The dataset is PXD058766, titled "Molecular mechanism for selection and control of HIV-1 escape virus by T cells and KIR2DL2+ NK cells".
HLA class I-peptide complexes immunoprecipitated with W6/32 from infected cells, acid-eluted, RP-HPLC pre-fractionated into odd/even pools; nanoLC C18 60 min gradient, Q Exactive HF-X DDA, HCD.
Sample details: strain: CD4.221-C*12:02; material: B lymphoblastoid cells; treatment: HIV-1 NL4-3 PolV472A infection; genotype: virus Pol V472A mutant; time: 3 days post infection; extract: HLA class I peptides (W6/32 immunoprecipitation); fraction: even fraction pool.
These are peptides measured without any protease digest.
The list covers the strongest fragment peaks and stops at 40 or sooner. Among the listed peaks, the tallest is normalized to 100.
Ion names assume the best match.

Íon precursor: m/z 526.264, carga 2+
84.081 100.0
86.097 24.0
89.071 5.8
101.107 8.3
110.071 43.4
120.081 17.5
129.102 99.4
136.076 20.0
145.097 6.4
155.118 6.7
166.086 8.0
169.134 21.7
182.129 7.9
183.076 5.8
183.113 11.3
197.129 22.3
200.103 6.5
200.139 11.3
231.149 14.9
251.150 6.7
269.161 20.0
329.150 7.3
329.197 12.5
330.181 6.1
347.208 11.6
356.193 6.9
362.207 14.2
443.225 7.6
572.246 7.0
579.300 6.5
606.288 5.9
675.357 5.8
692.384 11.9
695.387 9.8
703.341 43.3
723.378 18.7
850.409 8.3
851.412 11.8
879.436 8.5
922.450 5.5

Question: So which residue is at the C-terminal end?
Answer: Phenylalanine, i.e. F.

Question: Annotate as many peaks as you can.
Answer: {"166.086": "y1", "329.150": "y2", "879.436": "y7", "723.378": "b7", "145.097": "a2", "695.387": "a7", "84.081": "K-NH3 immonium", "86.097": "L/I immonium", "101.107": "K immonium", "110.071": "H immonium", "120.081": "F immonium", "136.076": "Y immonium"}

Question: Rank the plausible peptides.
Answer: TAKGDLHYF
Estimated confidence: 99%
Looks chimeric with: KAFPYSSHL [z=2] - b2 200.139, y2 269.161, b3 347.208, y3 356.193, y4 443.225, y5 606.288, y6 703.341, y7 850.409